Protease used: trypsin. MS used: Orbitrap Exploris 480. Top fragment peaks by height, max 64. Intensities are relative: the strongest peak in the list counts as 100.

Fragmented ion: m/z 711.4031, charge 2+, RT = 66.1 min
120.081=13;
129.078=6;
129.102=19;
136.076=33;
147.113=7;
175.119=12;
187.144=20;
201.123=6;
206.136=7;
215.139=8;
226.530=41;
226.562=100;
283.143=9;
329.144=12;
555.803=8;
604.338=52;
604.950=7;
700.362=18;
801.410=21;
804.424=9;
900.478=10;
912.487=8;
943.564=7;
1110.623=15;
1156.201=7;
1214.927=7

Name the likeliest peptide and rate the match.
TLPPLVTPGEIER (firm)

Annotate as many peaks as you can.
604.34 y11++, 801.41 y7, 187.14 a2, 700.36 y6, 1110.62 y10, 175.12 y1, 900.48 y8, 215.14 b2

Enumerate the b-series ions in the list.
b2.

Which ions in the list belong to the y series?
y1, y6, y7, y8, y10 and y11.